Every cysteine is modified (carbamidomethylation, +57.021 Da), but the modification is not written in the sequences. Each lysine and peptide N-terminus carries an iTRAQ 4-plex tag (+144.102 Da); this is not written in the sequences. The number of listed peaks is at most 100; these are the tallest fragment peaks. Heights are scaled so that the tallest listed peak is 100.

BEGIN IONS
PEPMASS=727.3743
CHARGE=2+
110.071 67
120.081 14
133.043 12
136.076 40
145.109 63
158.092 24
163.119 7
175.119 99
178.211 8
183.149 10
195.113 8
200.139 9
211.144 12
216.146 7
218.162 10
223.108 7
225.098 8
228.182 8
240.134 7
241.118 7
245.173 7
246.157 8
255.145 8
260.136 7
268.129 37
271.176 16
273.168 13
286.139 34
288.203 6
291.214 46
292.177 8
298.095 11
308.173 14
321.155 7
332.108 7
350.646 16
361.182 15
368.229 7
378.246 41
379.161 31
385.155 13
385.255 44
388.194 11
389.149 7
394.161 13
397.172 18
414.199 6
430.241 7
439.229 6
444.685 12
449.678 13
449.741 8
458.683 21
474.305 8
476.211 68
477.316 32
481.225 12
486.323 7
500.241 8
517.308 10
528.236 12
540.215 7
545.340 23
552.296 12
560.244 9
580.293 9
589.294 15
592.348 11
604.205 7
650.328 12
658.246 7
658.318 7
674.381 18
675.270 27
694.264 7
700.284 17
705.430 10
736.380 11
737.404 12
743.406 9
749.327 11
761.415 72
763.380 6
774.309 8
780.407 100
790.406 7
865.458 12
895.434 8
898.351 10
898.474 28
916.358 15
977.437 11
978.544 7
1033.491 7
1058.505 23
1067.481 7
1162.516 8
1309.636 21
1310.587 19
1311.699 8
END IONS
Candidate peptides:
* TDDLCLDVSK [near certain]
Modified residues: only the fixed ones
Theoretical neutral mass: 1452.7374 Da
Precursor mass error: -2.3 ppm
Explained intensity: 23%
Backbone bonds with an ion: 9 of 9
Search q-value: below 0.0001
Species: Mus musculus
Residues the ladder does not order: none
Matched peaks:
Imm-C(cam)	133.043
whole tag	145.109
a1	218.162
b1	246.157
y1	291.214
b2	361.182
y2	378.246
b3	476.211
y3	477.316
b4	589.294
y4	592.348
y5	705.430
b5	749.327
y6	865.458
b7	977.437
y7	978.544
b8-H2O	1058.505

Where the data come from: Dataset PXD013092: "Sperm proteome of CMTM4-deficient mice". The biological material was derived from Mus musculus. Experimental condition: material: sperm; itraq mix: Cmtm4 knockout and wild type. The digesting enzyme was trypsin. What were the spectra measured on? Q Exactive.